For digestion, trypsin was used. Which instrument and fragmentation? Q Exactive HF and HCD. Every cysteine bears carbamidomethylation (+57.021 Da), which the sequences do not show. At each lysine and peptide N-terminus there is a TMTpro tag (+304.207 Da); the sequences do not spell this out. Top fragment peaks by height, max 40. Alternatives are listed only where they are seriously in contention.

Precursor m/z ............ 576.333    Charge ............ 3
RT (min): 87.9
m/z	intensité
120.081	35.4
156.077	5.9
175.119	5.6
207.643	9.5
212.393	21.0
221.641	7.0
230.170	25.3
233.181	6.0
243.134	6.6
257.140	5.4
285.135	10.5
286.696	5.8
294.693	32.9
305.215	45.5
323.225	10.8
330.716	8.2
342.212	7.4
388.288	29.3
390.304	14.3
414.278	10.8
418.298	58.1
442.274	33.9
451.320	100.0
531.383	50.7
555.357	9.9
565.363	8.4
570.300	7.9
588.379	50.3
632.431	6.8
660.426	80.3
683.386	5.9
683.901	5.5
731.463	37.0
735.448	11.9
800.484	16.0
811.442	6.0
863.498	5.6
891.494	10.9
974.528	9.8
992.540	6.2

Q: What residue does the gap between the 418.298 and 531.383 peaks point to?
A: Delta = 113.085; match: leucine or isoleucine (L/I) (residue mass 113.084).

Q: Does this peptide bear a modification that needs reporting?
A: The answer is no.

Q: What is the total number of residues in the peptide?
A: Number of residues: 9.

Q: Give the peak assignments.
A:
| m/z | ion |
|---|---|
| 451.320 | y1 |
| 588.379 | y2 |
| 294.693 | y2 2+ |
| 735.448 | y3 |
| 418.298 | b1 |
| 531.383 | b2 |
| 660.426 | b3 |
| 731.463 | b4 |
| 891.494 | b5 |
| 992.540 | b6 |
| 974.528 | b6-H2O |
| 390.304 | a1 |
| 632.431 | a3 |
| 863.498 | a5 |
| 243.134 | LE internal |
| 257.140 | FH-CO internal |
| 285.135 | FH internal |
| 120.081 | Imm-F |
| 305.215 | cleaved tag |

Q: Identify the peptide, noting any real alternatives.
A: LLEACTFHK
Confidence: 0.99

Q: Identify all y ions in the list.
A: y1, y2 and y3.